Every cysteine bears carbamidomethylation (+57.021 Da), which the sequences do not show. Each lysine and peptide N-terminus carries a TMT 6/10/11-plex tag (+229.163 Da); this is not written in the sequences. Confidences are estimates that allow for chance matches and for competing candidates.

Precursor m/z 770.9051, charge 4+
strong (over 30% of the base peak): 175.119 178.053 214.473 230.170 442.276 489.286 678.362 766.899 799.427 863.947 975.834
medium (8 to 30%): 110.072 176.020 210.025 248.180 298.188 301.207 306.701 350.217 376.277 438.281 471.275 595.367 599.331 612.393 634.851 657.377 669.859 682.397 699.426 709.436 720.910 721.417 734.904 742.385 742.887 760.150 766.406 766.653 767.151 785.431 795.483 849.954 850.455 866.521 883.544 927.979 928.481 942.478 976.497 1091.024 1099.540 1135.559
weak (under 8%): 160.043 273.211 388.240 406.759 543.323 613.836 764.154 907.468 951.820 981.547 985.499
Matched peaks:
175.119	y1
612.393	y5
306.701	y5^2
699.426	y6
350.217	y6^2
406.759	y7^2
883.544	y8
442.276	y8^2
613.836	y11^2
742.385	y13^2
942.478	y17^2
301.207	b1
388.240	b2
489.286	b3
657.377	b5
785.431	b6
471.275	b7^2
599.331	b9^2
634.851	b10^2
678.362	b11^2
734.904	b12^2
799.427	b13^2
863.947	b14^2
927.979	b15^2
1099.540	b18^2
595.367	y5-17
298.188	y5-17^2
682.397	y6-17
795.483	y7-17
866.521	y8-17
981.547	y9-17
669.859	b11-17^2
976.497	b16-17^2
1091.024	b18-17^2
273.211	a1
766.406	parent-18^4
766.653	parent-17^4
438.281	int PAIR
230.170	intact tag
742.887	y13^2 M+1
766.899	parent-17^4 M+1
767.151	parent-17^4 M+2
928.481	b15^2 M+1
Likeliest peptide: ASTPAQRQQASLEEQNNDALSPAIRR
Probability: 0.99
Matched intensity: 72%
Cleavages seen: 18 of 25
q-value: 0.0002
Residues whose order the peaks leave open: P4-A5, N16-D18, P22-R25

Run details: Digest: trypsin.